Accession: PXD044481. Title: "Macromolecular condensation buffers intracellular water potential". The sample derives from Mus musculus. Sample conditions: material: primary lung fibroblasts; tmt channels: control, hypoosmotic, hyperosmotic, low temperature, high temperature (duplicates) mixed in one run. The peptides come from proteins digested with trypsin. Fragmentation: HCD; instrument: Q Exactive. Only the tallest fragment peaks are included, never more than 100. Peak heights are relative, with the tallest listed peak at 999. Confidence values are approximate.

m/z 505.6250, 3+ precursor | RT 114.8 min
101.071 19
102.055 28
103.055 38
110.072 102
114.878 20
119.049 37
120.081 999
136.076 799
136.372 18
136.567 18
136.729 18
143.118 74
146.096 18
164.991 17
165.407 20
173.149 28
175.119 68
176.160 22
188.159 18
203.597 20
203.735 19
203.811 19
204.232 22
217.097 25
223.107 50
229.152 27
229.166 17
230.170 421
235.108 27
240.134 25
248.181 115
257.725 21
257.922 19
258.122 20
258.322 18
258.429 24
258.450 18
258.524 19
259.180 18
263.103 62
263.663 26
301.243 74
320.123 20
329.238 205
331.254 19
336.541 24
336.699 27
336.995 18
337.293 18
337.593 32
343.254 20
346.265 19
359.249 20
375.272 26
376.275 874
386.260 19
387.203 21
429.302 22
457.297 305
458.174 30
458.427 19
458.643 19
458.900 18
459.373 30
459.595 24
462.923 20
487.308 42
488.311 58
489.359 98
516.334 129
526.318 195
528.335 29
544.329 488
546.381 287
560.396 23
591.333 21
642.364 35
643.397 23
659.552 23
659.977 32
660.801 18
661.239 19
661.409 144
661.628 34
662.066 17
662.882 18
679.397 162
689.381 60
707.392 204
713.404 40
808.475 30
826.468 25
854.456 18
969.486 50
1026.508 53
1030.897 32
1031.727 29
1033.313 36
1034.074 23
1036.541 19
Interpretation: [TMT6plex]-VQSYFDGIK[TMT6plex] (almost certain)
PTMs: a TMT 6/10/11-plex tag on the N-terminus and a TMT 6/10/11-plex tag on K9; Chemical formula: C65[13C]8H113N13[15N]2O19; Calculated mass: 1513.8546 Da; Mass error: -1.0 ppm; Matched intensity: 74%; Cleavages seen: 8 of 8; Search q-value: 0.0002; Protein match: Presenilin-associated rhomboid-like protein, mitochondrial (Parl, Q5XJY4); Taxon: Mus musculus
Peak annotations:
immonium Q: 101.07
immonium F: 120.08
immonium Y: 136.08
tag ion: 230.17
int. FD-CO: 235.11
int. FD: 263.10
a1: 301.24
int. FDG: 320.12
b1: 329.24
y1-NH3: 359.25
y1: 376.28
a2: 429.30
b2: 457.30
y2: 489.36
a3: 516.33
b3-H2O: 526.32
b3: 544.33
y3: 546.38
y4-H2O: 643.40
y4: 661.41
a4: 679.40
b4-H2O: 689.38
b4: 707.39
y5: 808.48
a5: 826.47
b5: 854.46
b6: 969.49
b7: 1026.51